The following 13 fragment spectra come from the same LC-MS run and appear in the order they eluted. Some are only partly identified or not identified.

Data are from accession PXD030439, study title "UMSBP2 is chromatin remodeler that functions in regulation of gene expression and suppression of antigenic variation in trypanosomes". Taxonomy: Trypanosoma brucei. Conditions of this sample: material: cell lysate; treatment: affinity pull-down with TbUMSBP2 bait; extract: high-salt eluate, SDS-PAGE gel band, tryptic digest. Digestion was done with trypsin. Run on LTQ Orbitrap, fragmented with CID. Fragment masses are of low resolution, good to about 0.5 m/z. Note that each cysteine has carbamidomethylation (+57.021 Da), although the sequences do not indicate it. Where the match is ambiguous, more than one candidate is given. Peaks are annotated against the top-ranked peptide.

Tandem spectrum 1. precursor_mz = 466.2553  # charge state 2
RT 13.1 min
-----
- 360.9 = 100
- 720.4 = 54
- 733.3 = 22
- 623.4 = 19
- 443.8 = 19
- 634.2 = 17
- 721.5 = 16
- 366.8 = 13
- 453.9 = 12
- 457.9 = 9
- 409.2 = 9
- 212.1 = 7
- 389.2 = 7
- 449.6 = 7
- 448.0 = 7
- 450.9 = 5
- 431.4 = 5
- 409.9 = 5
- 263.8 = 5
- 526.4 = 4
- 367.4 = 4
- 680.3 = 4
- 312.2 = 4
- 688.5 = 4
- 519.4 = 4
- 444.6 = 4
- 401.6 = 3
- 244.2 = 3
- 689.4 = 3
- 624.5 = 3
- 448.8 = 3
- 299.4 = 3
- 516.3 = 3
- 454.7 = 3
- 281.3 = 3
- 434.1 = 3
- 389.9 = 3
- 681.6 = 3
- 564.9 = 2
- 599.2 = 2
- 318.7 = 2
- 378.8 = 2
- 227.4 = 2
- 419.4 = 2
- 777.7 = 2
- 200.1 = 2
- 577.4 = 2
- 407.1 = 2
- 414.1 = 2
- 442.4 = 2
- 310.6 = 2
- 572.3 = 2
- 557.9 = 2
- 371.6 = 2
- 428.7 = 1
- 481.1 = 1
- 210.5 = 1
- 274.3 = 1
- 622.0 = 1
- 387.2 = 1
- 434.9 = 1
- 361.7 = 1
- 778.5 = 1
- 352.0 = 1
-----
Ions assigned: none
Possible sequences: not identified

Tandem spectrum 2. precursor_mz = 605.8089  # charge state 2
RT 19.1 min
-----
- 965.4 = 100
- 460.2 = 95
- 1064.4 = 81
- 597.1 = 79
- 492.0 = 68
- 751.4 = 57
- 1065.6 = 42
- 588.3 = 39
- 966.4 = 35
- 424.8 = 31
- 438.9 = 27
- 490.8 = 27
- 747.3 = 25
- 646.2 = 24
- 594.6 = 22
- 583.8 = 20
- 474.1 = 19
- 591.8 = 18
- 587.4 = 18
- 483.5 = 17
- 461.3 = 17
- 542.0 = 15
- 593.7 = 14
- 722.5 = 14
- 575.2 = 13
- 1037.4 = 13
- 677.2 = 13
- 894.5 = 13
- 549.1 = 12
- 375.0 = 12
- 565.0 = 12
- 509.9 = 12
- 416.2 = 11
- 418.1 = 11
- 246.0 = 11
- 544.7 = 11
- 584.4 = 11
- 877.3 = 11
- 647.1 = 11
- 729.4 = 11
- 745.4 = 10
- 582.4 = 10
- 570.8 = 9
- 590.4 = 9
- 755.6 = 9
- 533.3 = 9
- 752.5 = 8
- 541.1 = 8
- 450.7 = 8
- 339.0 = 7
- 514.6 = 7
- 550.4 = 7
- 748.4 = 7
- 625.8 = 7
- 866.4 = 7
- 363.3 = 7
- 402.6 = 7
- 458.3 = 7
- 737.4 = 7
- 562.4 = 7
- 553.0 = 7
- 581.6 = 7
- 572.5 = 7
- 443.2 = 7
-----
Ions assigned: y2 +VK (246.0) | y7 (751.4) | y8 +D (866.4) | b4 (460.2) | b6 +GE (646.2) | b7 +T (747.3) | b8 +F (894.5) | b9 +A (965.4) | b10 +V (1064.4) | y8-H2O++ (424.8) | y10-NH3 (1037.4) | b4-NH3 (443.2) | b7-H2O (729.4) | b8-NH3 (877.3) | prec-H2O++ (597.1) | b4 isotope (461.3) | b6 isotope (647.1) | b7 isotope (748.4) | y7 isotope (752.5) | b9 isotope (966.4) | b10 isotope (1065.6)
Possible sequences:
1. RTSDGETFAVK (95%)
Mass error: +3.5 ppm
Order taken from the database: R1-S3, G5-E6

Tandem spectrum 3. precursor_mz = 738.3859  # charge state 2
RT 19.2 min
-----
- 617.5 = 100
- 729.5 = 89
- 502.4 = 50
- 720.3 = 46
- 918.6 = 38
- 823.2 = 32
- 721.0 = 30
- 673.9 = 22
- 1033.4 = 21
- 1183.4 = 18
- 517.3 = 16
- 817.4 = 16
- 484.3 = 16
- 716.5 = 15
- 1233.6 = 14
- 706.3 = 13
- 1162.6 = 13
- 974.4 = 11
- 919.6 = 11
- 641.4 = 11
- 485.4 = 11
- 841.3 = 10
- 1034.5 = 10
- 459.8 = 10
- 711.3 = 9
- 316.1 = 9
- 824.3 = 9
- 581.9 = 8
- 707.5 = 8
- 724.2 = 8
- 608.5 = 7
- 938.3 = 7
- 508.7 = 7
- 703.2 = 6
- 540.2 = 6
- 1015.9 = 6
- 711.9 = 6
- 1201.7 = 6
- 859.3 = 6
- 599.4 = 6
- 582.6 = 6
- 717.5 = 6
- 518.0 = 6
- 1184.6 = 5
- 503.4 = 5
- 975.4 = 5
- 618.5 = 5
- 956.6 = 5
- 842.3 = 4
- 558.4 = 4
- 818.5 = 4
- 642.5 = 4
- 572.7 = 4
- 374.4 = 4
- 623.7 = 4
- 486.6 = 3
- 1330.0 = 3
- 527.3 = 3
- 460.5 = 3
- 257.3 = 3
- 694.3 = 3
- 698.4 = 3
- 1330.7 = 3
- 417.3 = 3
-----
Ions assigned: y3 +VKK (374.4) | y4 +Q (502.4) | y6 +VD (716.5) | y7 +T (817.4) | y8 +T (918.6) | y8++ (459.8) | y9 +D (1033.4) | y9++ (517.3) | y10 +E (1162.6) | y10++ (581.9) | y11 +A (1233.6) | y12++ +I (673.9) | b5 (558.4) | b8 +TTV (859.3) | b9 +D (974.4) | b11 +QV (1201.7) | y2-H2O (257.3) | y4-H2O (484.3) | y5-H2O (599.4) | y6-H2O (698.4) | b5-H2O (540.2) | b6-H2O (641.4) | b8-H2O (841.3) | b9-H2O (956.6) | b11-H2O (1183.4) | y5 or y11++ (617.5) | prec-H2O++ (729.5) | y4 isotope (503.4) | b6-H2O isotope (642.5) | y6 isotope (717.5) | y7 isotope (818.5) | b8-H2O isotope (842.3) | y8 isotope (919.6) | b9 isotope (975.4) | y9 isotope (1034.5)
Possible sequences:
1. EIAEDTTVDQVKK (99%)
Mass error: +3.9 ppm
Species: Trypanosoma brucei
Order taken from the database: none

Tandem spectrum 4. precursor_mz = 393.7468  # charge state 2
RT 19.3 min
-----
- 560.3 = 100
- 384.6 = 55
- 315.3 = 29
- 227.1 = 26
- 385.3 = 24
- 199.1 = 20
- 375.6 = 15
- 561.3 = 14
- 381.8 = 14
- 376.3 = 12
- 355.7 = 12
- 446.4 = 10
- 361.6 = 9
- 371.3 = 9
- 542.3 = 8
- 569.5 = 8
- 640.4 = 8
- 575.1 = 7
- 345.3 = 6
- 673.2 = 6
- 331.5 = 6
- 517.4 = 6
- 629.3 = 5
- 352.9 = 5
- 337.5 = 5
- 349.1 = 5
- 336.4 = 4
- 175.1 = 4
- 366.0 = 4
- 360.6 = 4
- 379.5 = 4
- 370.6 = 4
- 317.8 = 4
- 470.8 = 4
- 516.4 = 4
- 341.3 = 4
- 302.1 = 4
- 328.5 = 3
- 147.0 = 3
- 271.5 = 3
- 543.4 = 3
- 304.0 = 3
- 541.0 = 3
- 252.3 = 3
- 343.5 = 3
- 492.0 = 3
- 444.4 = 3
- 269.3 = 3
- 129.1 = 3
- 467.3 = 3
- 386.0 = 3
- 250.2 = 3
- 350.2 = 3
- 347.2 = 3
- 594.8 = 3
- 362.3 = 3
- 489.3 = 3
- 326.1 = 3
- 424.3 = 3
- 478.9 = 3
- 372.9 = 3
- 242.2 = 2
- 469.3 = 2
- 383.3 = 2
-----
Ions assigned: y1 +R (175.1) | y3 +AV (345.3) | y4 +T (446.4) | y5 +N (560.3) | b2 +IL (227.1) | b3 +N (341.3) | y5-H2O (542.3) | b4-H2O (424.3) | a2 (199.1) | prec-H2O++ (384.6) | y5-H2O isotope (543.4) | y5 isotope (561.3)
Possible sequences:
1. ILNTAVR (70%)
2. other (30%)

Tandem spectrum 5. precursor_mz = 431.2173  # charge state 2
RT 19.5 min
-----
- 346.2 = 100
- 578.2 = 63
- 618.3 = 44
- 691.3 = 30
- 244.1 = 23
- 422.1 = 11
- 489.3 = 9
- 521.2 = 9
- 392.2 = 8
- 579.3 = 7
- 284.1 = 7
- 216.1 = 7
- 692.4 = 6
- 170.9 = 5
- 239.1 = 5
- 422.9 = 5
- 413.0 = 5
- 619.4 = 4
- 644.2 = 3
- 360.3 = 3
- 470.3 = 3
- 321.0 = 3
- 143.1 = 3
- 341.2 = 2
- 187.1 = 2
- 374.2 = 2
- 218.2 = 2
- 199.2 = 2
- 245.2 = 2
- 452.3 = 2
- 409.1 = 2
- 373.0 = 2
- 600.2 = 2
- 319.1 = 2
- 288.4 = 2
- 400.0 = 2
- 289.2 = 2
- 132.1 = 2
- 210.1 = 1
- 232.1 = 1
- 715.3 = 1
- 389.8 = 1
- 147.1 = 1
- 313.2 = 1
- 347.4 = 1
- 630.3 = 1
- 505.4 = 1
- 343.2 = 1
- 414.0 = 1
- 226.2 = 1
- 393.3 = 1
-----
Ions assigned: y3 +CGR (392.2) | y4 +E (521.2) | y5 +G (578.2) | y6 +I (691.3) | y6++ (346.2) | b3 +GII (284.1) | b4 +G (341.2) | b5 +E (470.3) | a2 (143.1) | prec-H2O++ (422.1) | y3 isotope (393.3) | y5 isotope (579.3) | y6 isotope (692.4)
Possible sequences:
1. GIIGECGR (99%)
Mass error: +3.0 ppm
Species: Trypanosoma brucei
Order taken from the database: G1-I2, C6-R8

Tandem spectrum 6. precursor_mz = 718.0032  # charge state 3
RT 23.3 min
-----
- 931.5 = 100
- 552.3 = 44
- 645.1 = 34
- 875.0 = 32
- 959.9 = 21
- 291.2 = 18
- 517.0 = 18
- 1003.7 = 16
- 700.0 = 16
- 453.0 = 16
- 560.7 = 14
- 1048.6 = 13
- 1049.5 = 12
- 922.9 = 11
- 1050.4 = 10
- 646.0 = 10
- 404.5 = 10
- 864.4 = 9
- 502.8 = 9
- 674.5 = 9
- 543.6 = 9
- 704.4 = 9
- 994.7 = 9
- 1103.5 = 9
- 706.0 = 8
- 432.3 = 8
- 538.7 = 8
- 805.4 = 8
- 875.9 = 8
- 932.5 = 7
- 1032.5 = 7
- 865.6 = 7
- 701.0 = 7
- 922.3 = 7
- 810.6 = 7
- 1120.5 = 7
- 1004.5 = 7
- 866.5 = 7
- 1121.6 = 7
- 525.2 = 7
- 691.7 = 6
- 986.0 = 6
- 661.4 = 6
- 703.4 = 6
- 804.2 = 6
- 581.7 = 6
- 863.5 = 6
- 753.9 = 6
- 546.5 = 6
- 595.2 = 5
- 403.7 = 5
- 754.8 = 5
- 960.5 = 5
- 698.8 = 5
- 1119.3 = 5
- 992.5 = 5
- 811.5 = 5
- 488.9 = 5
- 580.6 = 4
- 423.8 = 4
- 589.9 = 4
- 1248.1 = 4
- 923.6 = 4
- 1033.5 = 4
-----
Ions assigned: none
Possible sequences: none found

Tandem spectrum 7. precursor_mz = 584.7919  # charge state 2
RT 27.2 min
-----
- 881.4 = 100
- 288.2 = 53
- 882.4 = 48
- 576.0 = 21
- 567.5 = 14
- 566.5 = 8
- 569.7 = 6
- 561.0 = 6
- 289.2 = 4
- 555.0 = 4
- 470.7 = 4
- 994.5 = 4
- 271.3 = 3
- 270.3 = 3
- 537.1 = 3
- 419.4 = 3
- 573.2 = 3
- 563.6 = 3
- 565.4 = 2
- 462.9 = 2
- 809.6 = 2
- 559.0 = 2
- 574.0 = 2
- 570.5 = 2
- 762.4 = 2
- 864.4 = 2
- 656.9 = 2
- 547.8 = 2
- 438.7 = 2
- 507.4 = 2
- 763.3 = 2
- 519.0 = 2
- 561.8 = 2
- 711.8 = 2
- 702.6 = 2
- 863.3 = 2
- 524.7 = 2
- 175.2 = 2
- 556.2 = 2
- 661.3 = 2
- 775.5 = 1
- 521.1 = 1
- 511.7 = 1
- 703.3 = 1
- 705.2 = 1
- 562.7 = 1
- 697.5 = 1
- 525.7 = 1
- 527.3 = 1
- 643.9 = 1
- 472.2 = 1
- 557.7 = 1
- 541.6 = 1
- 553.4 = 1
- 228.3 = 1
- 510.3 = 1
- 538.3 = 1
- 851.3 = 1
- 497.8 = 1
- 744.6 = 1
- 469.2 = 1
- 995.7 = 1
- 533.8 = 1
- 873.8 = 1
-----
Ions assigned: none
Possible sequences: no confident match

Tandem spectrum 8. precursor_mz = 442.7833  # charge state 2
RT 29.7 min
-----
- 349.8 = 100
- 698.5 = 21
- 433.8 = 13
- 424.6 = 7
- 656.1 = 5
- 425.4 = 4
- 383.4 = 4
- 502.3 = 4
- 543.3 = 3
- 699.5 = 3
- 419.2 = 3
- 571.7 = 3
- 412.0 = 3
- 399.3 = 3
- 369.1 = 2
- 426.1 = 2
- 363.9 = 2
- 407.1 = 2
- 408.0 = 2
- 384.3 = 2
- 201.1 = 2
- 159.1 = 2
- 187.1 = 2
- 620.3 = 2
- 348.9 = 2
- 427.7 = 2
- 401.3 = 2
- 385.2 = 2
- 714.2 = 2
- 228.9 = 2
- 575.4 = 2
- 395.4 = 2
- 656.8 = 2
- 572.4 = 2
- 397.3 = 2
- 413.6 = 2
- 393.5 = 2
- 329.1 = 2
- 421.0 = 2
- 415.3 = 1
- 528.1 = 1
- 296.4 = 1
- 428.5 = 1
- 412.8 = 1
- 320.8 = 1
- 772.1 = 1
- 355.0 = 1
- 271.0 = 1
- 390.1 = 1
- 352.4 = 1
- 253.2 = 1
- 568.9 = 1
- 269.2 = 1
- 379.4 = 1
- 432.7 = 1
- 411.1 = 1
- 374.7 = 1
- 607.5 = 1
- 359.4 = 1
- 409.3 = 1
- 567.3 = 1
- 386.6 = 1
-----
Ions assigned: y4 (502.3) | y6 +PV (698.5) | y6++ (349.8) | b2 +VS (187.1) | a2 (159.1) | prec-H2O++ (433.8) | y6 isotope (699.5)
Possible sequences:
1. VSPVTLLR (45%)
2. other (55%)

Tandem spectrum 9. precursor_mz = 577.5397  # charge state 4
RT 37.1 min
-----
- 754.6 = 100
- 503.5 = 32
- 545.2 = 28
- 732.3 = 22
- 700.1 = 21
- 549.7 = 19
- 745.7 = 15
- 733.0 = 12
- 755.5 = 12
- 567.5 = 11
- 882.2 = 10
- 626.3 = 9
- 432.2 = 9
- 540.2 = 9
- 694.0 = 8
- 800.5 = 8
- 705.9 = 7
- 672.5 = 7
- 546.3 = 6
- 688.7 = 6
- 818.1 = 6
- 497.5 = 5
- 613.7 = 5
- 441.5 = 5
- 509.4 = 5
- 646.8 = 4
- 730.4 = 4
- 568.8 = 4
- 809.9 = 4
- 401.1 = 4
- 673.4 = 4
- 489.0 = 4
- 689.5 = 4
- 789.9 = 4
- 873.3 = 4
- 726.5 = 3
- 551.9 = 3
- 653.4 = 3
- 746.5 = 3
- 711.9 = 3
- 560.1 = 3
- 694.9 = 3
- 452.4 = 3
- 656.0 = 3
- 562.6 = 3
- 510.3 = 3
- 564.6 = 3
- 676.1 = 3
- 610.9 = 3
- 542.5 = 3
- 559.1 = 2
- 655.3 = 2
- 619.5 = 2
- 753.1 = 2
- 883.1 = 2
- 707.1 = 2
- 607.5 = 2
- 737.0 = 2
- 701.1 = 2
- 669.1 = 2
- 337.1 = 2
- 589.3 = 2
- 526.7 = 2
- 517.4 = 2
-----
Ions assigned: none
Possible sequences: none found

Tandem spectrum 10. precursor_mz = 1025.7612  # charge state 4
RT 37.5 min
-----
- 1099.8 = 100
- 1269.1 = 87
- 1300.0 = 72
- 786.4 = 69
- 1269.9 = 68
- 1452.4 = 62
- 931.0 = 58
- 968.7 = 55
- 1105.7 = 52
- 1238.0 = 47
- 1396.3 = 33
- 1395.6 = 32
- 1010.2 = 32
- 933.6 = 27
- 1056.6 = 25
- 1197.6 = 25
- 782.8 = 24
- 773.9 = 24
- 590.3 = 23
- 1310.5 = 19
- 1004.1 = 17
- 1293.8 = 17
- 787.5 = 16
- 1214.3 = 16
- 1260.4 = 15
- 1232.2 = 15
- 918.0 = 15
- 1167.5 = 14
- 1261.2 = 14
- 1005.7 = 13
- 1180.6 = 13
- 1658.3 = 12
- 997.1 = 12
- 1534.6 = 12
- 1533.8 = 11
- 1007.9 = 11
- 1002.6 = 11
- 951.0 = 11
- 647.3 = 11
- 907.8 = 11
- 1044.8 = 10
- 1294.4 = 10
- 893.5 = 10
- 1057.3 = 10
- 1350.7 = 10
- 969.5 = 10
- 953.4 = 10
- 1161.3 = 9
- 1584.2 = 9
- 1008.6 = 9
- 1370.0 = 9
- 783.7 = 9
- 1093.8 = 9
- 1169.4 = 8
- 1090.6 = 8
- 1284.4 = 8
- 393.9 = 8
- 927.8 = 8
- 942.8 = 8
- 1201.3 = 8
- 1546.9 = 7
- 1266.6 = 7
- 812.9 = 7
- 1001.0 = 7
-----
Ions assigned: y8 (786.4) | y8++ (393.9) | y9 +M(+15.99) (933.6) | y11 +YT (1197.6) | y12 +I (1310.5) | y29++ (1534.6) | y31+++ +AE (1090.6) | y33+++ +AC (1167.5) | b21++ (1105.7) | b24++ +DVI (1269.1) | b27++ +PGV (1395.6) | b27+++ (931.0) | b28++ +I (1452.4) | b28+++ (968.7) | b29++ +Y (1533.8) | b30++ +T (1584.2) | b30+++ (1056.6) | b35+++ (1238.0) | b36+++ +S (1266.6) | b37+++ +V (1300.0) | y11-NH3 (1180.6) | y15-NH3 (1546.9) | y8 isotope (787.5)
Possible sequences:
1. AEDEGVACAEILAGRPGHVNYDVIPGVIYTM(+15.99)PEVASVGK (90%)
Mass error: +3.1 ppm
Species: Trypanosoma brucei
Order taken from the database: A1-V6, A7-C8, A9-E10, I11-Y21, D22-I24, P25-V27, P32-A35, G38-K39

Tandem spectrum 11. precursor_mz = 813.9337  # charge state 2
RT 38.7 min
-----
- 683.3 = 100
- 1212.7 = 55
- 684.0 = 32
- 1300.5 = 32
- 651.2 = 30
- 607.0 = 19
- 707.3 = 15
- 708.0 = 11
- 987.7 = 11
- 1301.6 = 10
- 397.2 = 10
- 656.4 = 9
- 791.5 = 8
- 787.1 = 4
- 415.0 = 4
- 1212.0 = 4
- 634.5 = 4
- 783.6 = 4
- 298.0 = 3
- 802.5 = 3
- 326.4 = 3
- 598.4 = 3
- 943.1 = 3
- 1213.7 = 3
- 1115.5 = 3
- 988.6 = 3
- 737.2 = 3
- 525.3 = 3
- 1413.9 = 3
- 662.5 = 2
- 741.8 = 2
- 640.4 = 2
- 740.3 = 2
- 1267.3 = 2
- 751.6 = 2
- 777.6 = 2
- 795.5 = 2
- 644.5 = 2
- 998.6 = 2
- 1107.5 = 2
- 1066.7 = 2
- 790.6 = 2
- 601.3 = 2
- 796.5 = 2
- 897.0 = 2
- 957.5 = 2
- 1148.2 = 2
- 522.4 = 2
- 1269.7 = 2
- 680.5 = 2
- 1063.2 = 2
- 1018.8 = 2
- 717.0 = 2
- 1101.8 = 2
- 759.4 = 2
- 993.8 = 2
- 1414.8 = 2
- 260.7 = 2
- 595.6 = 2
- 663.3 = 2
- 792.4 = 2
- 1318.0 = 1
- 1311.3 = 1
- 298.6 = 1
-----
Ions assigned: y5 (656.4) | y8 +PSF (987.7) | y9 +Q (1115.5) | y10 +P (1212.7) | y10++ (607.0) | y12++ +TV (707.3) | b6 (640.4) | b4-H2O (397.2) | y8 isotope (988.6) | y10 isotope (1213.7)
Possible sequences:
1. TITVPQPSFFNTFK (99%)
Mass error: +4.6 ppm
Species: Trypanosoma brucei
Order taken from the database: T1-I2, T3-V4, P7-F9, F10-K14

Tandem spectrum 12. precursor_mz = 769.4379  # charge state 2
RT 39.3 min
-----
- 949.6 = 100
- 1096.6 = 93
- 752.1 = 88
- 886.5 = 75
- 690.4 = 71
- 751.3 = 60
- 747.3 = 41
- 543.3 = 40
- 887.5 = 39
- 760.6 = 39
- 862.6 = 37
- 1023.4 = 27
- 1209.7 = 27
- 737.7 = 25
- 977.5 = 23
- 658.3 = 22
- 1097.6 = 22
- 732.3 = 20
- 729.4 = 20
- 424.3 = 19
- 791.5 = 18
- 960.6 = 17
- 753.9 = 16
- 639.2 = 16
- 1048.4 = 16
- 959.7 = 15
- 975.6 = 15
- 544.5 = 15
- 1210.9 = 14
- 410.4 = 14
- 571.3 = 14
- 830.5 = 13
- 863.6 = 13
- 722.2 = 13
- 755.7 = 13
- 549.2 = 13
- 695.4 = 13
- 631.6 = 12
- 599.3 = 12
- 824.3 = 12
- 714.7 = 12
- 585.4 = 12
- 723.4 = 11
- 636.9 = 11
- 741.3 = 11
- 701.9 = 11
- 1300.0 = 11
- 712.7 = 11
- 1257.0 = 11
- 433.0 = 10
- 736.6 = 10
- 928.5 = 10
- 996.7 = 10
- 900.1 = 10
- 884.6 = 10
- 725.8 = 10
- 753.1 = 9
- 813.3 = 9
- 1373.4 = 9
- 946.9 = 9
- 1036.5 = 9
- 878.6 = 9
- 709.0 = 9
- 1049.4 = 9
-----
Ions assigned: y5 (543.3) | y6 +F (690.4) | y7 +T (791.5) | y8 +A (862.6) | y9 +S (949.6) | y10 +F (1096.6) | y11 +L (1209.7) | b7 (747.3) | b4-H2O (424.3) | b5-H2O (571.3) | b6-H2O (658.3) | b7-H2O (729.4) | b9-H2O (977.5) | prec-H2O++ (760.6) | y5 isotope (544.5) | y8 isotope (863.6) | y10 isotope (1097.6)
Possible sequences:
1. QSLLFSATFPVTVK (99%)
Mass error: +3.9 ppm
Species: Trypanosoma brucei
Order taken from the database: Q1-L3, P10-K14

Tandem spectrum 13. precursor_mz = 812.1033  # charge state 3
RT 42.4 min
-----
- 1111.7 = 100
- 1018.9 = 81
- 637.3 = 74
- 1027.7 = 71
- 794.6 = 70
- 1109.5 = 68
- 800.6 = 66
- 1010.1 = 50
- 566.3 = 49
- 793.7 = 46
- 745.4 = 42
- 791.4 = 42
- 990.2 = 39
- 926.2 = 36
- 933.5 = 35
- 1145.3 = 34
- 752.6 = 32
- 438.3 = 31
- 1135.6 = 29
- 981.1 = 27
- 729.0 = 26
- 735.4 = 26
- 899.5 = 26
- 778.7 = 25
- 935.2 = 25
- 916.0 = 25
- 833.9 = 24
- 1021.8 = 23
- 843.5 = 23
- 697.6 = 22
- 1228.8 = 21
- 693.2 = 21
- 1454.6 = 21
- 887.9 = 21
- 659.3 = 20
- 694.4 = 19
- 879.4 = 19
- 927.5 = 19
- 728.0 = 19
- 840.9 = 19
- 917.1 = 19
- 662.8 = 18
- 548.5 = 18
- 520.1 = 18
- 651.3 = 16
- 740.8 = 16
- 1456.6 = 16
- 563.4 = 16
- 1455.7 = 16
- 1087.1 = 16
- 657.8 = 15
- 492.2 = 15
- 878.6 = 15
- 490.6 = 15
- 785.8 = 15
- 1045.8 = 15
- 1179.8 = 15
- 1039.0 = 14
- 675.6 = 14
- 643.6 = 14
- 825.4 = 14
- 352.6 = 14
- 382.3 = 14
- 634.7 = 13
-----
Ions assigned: y4 (438.3) | y5 +Q (566.3) | y6 +A (637.3) | y8 +EI (879.4) | y21++ (1111.7) | b9 (933.5) | b11 +TT (1135.6) | b14 +ATF (1454.6) | b14++ (728.0) | b17++ +TEI (899.5) | b18++ +A (935.2) | b20++ +QG (1027.7) | b16-H2O++ (833.9) | b18-H2O++ (926.2) | b19-H2O++ (990.2) | b21++ or y10-H2O (1109.5) | b14 isotope (1455.7)
Possible sequences:
1. LVDAPPNLLTTATFTEIAQGYAK (90%)
Mass error: +3.7 ppm
Species: Trypanosoma brucei
Order taken from the database: L1-V2, D3-L9, A12-F14, E16-I17, Y21-K23